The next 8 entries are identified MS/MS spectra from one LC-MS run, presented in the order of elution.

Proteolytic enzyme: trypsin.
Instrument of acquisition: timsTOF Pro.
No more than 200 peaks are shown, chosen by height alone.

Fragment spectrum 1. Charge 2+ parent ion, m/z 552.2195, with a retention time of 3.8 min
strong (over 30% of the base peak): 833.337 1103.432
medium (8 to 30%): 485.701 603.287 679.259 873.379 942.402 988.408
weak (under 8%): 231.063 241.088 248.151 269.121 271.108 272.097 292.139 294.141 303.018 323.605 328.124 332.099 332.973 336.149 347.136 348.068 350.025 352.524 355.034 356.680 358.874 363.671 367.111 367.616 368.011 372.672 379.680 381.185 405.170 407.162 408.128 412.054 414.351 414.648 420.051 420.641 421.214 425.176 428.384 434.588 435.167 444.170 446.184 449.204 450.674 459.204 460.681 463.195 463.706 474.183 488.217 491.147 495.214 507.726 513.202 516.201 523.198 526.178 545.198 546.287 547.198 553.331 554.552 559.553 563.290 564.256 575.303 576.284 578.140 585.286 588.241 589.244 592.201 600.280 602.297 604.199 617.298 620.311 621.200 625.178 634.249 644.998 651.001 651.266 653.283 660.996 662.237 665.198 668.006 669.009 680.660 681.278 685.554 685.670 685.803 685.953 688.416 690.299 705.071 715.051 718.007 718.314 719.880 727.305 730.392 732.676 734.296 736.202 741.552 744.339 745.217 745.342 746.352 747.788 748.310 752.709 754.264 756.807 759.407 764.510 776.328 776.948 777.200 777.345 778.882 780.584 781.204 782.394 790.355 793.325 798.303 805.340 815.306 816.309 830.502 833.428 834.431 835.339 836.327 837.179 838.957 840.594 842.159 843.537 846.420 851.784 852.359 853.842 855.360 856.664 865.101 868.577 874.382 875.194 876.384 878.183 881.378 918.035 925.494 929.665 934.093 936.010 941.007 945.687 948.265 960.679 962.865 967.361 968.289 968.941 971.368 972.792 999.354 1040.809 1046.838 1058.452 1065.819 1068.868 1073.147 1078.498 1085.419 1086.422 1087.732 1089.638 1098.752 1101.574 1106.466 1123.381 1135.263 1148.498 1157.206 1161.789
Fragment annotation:
| m/z | ion |
|---|---|
| 271.108 | y2 +HD |
| 328.124 | y3 +G |
| 425.176 | y4 +P |
| 588.241 | y5 +Y |
| 744.339 | y6 +R |
| 372.672 | y6(2+) |
| 873.379 | y7 +E |
| 988.408 | y8 +D |
| 231.063 | b2 +DD |
| 516.201 | b4 +ER |
| 679.259 | b5 +Y |
| 776.328 | b6 +P |
| 833.337 | b7 +G |
| 485.701 | b8(2+) +H |
| 407.162 | y4-H2O |
| 727.305 | y6-NH3 |
| 363.671 | y6-H2O(2+) |
| 855.360 | y7-H2O |
| 971.368 | y8-NH3 |
| 662.237 | b5-NH3 |
| 651.266 | a5 |
| 805.340 | a7 |
| 1103.432 | parent |
| 292.139 | PGH internal |
| 589.244 | y5 iso1 |
| 745.342 | y6 iso1 |
| 874.382 | y7 iso1 |
Best candidate: DDERYPGHD
How sure: 0.99
Molecular formula: C45H62N14O19; Measured neutral mass: 1102.424 Da; Peptide ends: one end was not made by the enzyme

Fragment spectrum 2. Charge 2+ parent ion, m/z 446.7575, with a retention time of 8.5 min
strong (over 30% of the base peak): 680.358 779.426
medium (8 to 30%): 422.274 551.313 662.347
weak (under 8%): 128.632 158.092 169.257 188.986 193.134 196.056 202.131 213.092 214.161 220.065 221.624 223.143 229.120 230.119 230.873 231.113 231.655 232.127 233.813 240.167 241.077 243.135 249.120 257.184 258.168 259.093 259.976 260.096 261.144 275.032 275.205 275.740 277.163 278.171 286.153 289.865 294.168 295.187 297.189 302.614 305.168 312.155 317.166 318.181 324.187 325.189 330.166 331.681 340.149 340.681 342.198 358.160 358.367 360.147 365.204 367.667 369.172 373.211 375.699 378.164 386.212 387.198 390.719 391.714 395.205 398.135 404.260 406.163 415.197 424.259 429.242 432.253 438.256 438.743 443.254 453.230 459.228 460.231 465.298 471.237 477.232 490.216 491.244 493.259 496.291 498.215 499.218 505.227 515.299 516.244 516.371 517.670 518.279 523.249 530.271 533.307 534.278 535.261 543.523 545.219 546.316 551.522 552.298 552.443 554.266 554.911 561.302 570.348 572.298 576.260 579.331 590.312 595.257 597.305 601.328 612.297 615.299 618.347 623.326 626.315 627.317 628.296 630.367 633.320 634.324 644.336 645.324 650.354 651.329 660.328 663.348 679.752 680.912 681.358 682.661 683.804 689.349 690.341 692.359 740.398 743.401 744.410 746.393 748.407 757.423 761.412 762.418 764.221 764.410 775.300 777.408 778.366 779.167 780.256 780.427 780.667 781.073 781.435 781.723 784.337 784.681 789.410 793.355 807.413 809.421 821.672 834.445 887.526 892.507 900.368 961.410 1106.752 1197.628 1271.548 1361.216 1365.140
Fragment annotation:
| m/z | ion |
|---|---|
| 275.205 | y2 +KK |
| 422.274 | y3 +F |
| 551.313 | y4 +E |
| 680.358 | y5 +E |
| 340.681 | y5(2+) |
| 779.426 | y6 +V |
| 342.198 | b3 +LVE |
| 471.237 | b4 +E |
| 746.393 | b6 +FK |
| 404.260 | y3-H2O |
| 533.307 | y4-H2O |
| 534.278 | y4-NH3 |
| 662.347 | y5-H2O |
| 331.681 | y5-H2O(2+) |
| 761.412 | y6-H2O |
| 324.187 | b3-H2O |
| 453.230 | b4-H2O |
| 892.507 | parent |
| 259.093 | EE internal |
| 340.149 | VEE-H2O internal |
| 358.160 | VEE internal |
| 505.227 | VEEF internal |
| 260.096 | EE internal iso1 |
| 325.189 | b3-H2O iso1 |
| 663.348 | y5-H2O iso1 |
| 681.358 | y5 iso1 |
| 762.418 | y6-H2O iso1 |
| 780.427 | y6 iso1 |
Best candidate: LVEEFKK
How sure: 0.99
Molecular formula: C42H69N9O12; Measured neutral mass: 891.500 Da; Peptide ends: one end was not made by the enzyme

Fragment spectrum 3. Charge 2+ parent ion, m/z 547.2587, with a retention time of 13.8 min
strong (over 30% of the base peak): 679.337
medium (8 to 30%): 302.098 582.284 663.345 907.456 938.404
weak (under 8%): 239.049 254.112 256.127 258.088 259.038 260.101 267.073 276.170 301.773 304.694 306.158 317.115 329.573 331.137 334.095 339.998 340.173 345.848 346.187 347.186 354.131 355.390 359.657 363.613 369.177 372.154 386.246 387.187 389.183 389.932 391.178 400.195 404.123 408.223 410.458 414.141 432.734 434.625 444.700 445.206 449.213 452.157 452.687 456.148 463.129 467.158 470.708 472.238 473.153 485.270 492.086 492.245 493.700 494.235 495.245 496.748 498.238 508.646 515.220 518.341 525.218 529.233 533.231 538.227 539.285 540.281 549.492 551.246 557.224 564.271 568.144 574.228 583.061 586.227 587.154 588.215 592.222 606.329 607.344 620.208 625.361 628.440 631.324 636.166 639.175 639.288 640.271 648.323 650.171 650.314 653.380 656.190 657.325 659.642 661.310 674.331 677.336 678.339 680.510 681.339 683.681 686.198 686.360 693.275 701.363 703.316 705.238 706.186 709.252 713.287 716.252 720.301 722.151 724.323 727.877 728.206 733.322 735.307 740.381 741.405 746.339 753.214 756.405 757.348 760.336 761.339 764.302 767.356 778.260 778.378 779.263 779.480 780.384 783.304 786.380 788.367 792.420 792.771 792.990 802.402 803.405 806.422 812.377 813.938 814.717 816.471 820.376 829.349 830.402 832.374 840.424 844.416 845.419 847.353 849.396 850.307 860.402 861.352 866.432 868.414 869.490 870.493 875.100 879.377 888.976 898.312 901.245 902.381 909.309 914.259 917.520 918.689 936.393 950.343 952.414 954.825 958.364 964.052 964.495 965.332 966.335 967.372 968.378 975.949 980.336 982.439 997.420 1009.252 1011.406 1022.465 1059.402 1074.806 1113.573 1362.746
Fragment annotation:
| m/z | ion |
|---|---|
| 408.223 | y4 |
| 582.284 | y6 +SS |
| 679.337 | y7 +P |
| 340.173 | y7(2+) |
| 792.420 | y8 +L |
| 907.456 | y9 +D |
| 1022.465 | y10 +D |
| 302.098 | b3 +ADD |
| 564.271 | y6-H2O |
| 533.231 | PSSFGG internal |
Best candidate: ADDLPSSFGGK
How sure: 0.99
Molecular formula: C47H72N12O18; Measured neutral mass: 1092.503 Da; Peptide ends: one end was not made by the enzyme

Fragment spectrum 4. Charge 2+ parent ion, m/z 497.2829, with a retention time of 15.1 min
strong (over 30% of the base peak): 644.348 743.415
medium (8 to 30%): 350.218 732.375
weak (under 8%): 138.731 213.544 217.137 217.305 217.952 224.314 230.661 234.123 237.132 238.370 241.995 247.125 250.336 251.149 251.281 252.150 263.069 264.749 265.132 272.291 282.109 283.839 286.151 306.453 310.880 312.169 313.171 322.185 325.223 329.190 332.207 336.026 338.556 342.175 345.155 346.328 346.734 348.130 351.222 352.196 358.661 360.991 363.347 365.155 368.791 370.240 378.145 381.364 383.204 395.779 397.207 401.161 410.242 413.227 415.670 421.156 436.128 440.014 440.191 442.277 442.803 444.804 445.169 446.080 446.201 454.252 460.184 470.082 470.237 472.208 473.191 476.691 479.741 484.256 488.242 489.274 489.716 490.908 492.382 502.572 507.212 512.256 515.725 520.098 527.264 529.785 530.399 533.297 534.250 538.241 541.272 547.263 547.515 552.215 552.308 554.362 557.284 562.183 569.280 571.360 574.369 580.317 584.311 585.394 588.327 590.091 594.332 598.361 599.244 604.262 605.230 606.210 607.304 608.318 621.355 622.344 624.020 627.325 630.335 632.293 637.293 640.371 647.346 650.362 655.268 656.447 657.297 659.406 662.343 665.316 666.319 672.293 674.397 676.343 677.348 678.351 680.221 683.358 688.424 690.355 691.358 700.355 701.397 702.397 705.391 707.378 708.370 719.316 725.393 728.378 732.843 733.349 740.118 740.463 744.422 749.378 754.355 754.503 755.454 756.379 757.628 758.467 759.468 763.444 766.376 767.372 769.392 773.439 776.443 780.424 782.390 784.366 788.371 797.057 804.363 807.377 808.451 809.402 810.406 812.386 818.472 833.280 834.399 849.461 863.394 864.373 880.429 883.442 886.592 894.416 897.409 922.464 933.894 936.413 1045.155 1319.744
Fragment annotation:
| m/z | ion |
|---|---|
| 329.190 | y3 +PGR |
| 644.348 | y6 +PFA |
| 743.415 | y7 +V |
| 251.149 | b2 +IH |
| 350.218 | b3 +V |
| 594.332 | b5 +PF |
| 312.169 | y3-NH3 |
| 383.204 | y4-NH3 |
| 627.325 | y6-NH3 |
| 332.207 | b3-H2O |
| 237.132 | HV internal |
| 470.237 | PFAPG internal |
| 252.150 | b2 iso1 |
| 313.171 | y3-NH3 iso1 |
| 351.222 | b3 iso1 |
| 744.422 | y7 iso1 |
Best candidate: IHVPFAPGR
How sure: 0.90
Molecular formula: C47H72N14O10; Measured neutral mass: 992.551 Da; Peptide ends: one end was not made by the enzyme

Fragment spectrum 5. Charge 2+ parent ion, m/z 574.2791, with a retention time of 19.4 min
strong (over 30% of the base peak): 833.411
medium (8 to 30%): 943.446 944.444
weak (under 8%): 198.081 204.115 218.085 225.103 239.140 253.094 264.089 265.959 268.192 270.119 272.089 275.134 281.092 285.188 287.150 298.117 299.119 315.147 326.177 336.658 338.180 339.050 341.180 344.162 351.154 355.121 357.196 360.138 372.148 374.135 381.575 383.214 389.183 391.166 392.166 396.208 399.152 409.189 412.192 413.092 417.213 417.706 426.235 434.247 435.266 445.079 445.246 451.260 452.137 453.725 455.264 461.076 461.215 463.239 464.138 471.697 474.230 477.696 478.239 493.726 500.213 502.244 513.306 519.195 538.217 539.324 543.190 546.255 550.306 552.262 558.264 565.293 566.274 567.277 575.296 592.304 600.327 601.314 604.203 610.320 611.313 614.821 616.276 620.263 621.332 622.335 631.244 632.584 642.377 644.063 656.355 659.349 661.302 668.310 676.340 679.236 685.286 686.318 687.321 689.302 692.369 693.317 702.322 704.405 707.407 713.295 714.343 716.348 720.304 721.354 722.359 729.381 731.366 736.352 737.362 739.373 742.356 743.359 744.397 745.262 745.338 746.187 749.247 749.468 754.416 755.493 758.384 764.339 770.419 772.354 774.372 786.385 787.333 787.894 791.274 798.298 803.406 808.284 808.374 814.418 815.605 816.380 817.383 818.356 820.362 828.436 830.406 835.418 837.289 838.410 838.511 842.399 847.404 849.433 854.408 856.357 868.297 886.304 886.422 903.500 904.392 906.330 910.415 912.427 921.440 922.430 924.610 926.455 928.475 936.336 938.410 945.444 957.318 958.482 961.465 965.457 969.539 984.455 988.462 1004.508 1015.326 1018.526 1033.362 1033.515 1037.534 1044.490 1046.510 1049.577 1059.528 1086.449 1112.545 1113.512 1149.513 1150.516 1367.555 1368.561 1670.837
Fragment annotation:
| m/z | ion |
|---|---|
| 435.266 | y3 +FIR |
| 550.306 | y4 +D |
| 621.332 | y5 +A |
| 736.352 | y6 +D |
| 833.411 | y7 +P |
| 417.213 | y7(2+) |
| 961.465 | y8 +Q |
| 315.147 | b2 +WQ |
| 412.192 | b3 +P |
| 713.295 | b6 +DAD |
| 816.380 | y7-NH3 |
| 943.446 | y8-H2O |
| 944.444 | y8-NH3 |
| 298.117 | b2-NH3 |
| 287.150 | a2 |
| 685.286 | a6 |
| 399.152 | PDAD internal |
| 299.119 | b2-NH3 iso1 |
| 622.335 | y5 iso1 |
| 737.362 | y6 iso1 |
| 817.383 | y7-NH3 iso1 |
| 945.444 | y8-NH3 iso1 |
Best candidate: WQPDADFIR
How sure: 0.99
Molecular formula: C53H74N14O15; Measured neutral mass: 1146.544 Da; Peptide ends: one end was not made by the enzyme

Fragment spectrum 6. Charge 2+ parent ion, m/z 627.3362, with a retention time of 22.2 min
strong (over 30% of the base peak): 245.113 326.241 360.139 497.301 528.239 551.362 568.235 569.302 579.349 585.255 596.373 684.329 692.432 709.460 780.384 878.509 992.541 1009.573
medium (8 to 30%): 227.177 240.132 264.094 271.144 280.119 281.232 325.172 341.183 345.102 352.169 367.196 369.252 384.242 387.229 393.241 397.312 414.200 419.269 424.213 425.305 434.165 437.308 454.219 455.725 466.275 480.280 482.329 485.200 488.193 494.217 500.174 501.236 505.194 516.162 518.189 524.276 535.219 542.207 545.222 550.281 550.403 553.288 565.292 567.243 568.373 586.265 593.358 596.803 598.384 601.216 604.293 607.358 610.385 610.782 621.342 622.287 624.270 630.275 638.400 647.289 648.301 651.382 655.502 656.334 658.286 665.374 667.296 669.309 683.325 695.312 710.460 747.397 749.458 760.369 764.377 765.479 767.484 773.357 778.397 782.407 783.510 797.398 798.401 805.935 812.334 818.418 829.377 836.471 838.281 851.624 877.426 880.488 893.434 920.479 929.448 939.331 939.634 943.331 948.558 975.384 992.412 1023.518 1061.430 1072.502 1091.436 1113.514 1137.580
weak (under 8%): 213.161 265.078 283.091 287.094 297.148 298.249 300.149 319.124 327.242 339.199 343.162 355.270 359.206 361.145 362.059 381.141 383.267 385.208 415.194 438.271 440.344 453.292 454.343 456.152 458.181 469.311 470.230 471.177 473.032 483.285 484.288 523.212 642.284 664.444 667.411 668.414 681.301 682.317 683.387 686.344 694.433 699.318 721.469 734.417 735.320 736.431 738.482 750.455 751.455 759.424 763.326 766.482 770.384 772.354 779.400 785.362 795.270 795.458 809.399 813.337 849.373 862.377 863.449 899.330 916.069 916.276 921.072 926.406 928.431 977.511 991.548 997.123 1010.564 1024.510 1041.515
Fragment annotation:
| m/z | ion |
|---|---|
| 245.113 | y2 +PE |
| 360.139 | y3 +D |
| 488.193 | y4 +Q |
| 545.222 | y5 +G |
| 772.354 | y7 +NL |
| 829.377 | y8 +G |
| 928.431 | y9 +V |
| 1041.515 | y10 +L |
| 213.161 | b2 +VI |
| 326.241 | b3 +L |
| 425.305 | b4 +V |
| 482.329 | b5 +G |
| 596.373 | b6 +N |
| 709.460 | b7 +L |
| 1009.573 | b10 +GQD |
| 471.177 | y4-NH3 |
| 812.334 | y8-NH3 |
| 1023.518 | y10-H2O |
| 1137.580 | y11-NH3 |
| 579.349 | b6-NH3 |
| 692.432 | b7-NH3 |
| 749.458 | b8-NH3 |
| 991.548 | b10-H2O |
| 992.541 | b10-NH3 |
| 298.249 | a3 |
| 383.267 | ILVG internal |
| 414.200 | LGQD internal |
| 327.242 | b3 iso1 |
| 361.145 | y3 iso1 |
| 710.460 | b7 iso1 |
| 750.455 | b8-NH3 iso1 |
| 813.337 | y8-NH3 iso1 |
Best candidate: VILVGNLGQDPE
How sure: 0.99
Molecular formula: C55H92N14O19; Measured neutral mass: 1252.658 Da; Peptide ends: one end was not made by the enzyme

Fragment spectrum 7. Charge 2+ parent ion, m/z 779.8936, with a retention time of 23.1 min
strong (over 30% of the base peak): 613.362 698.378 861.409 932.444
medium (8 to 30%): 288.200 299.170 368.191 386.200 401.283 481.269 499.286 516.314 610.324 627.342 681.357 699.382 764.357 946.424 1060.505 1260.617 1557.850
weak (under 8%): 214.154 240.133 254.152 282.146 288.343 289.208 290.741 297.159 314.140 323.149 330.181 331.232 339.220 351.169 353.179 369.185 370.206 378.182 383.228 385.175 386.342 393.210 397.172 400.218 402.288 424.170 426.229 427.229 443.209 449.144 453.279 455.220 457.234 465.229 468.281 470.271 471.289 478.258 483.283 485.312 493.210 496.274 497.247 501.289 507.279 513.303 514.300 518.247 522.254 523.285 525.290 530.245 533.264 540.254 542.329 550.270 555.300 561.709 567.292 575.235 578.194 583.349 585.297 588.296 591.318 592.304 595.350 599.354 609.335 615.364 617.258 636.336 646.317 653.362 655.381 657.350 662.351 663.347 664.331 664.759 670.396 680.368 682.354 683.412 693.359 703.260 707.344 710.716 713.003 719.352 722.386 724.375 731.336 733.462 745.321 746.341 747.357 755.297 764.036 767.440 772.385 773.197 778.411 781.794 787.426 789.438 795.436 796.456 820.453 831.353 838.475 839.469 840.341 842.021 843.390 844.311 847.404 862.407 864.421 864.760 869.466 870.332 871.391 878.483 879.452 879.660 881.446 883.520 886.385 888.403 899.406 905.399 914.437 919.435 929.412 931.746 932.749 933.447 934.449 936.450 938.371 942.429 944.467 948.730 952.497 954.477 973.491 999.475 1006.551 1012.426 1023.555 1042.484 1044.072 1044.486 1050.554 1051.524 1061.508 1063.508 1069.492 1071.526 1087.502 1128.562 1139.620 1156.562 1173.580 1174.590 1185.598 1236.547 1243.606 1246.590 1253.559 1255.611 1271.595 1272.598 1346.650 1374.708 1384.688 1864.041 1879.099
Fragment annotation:
| m/z | ion |
|---|---|
| 288.200 | y2 +IR |
| 401.283 | y3 +I |
| 516.314 | y4 +D |
| 613.362 | y5 +P |
| 764.357 | y6 +C[Trioxidation] |
| 861.409 | y7 +P |
| 932.444 | y8 +A |
| 1060.505 | y9 +Q |
| 1173.580 | y10 +L |
| 1260.617 | y11 +S |
| 299.170 | b3 +NAL |
| 386.200 | b4 +S |
| 499.286 | b5 +L |
| 627.342 | b6 +Q |
| 698.378 | b7 +A |
| 795.436 | b8 +P |
| 946.424 | b9 +C[Trioxidation] |
| 1271.595 | b12 +PDI |
| 595.350 | y5-H2O |
| 746.341 | y6-H2O |
| 843.390 | y7-H2O |
| 914.437 | y8-H2O |
| 1042.484 | y9-H2O |
| 1156.562 | y10-NH3 |
| 1243.606 | y11-NH3 |
| 282.146 | b3-NH3 |
| 368.191 | b4-H2O |
| 481.269 | b5-H2O |
| 609.335 | b6-H2O |
| 610.324 | b6-NH3 |
| 680.368 | b7-H2O |
| 681.357 | b7-NH3 |
| 471.289 | a5 |
| 767.440 | a8 |
| 400.218 | SLQA internal |
| 402.288 | y3 iso1 |
| 682.354 | b7-NH3 iso1 |
| 699.382 | b7 iso1 |
| 862.407 | y7 iso1 |
| 933.447 | y8 iso1 |
| 1061.508 | y9 iso1 |
| 1174.590 | y10 iso1 |
| 1272.598 | b12 iso1 |
Best candidate: NALSLQAPC[Trioxidation]PDIIR
How sure: 0.90
Molecular formula: C65H111N19O23S; Measured neutral mass: 1557.773 Da

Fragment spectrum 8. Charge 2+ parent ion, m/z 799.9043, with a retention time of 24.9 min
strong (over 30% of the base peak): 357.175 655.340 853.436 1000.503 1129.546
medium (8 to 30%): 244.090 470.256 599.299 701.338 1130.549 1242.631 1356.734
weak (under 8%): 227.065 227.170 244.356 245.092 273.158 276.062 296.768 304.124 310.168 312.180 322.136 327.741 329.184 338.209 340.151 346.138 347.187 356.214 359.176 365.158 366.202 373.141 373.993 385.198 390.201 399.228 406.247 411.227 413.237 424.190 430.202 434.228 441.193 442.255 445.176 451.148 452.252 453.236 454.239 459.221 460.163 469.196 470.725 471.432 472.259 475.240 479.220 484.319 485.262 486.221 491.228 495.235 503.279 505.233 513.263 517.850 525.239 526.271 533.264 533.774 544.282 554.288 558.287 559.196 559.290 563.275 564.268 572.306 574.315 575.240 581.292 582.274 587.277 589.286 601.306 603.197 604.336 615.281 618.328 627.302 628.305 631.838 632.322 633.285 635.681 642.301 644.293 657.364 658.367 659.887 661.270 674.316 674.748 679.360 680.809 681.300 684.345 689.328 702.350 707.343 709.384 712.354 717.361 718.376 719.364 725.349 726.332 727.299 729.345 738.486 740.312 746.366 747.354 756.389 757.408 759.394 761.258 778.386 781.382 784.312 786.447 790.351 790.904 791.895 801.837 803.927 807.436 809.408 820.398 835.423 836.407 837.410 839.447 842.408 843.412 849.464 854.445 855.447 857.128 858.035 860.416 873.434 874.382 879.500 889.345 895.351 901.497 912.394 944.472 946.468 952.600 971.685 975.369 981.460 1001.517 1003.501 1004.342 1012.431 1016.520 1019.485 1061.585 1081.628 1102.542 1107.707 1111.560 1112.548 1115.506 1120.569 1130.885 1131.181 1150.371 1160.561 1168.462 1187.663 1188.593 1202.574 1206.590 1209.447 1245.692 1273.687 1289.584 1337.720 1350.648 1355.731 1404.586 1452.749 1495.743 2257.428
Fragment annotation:
| m/z | ion |
|---|---|
| 310.168 | y2 +YK |
| 411.227 | y3 +T |
| 558.287 | y4 +F |
| 655.340 | y5 +P |
| 756.389 | y6 +T |
| 853.436 | y7 +P |
| 1000.503 | y8 +F |
| 1129.546 | y9 +E |
| 1242.631 | y10 +L |
| 1355.731 | y11 +L |
| 244.090 | b2 +NE |
| 357.175 | b3 +L |
| 470.256 | b4 +L |
| 599.299 | b5 +E |
| 746.366 | b6 +F |
| 843.412 | b7 +P |
| 944.472 | b8 +T |
| 1188.593 | b10 +PF |
| 835.423 | y7-H2O |
| 836.407 | y7-NH3 |
| 1337.720 | y11-H2O |
| 227.065 | b2-NH3 |
| 340.151 | b3-NH3 |
| 452.252 | b4-H2O |
| 453.236 | b4-NH3 |
| 581.292 | b5-H2O |
| 582.274 | b5-NH3 |
| 729.345 | b6-NH3 |
| 329.184 | a3 |
| 718.376 | a6 |
| 790.904 | parent-H2O(2+) |
| 356.214 | ELL internal |
| 390.201 | LEF internal |
| 503.279 | LLEF internal |
| 245.092 | b2 iso1 |
| 454.239 | b4-NH3 iso1 |
| 559.290 | y4 iso1 |
| 837.410 | y7-NH3 iso1 |
| 854.445 | y7 iso1 |
| 1130.549 | y9 iso1 |
Best candidate: NELLEFPTPFTYK
How sure: 0.99
Molecular formula: C77H111N15O22; Measured neutral mass: 1597.794 Da; Peptide ends: one end was not made by the enzyme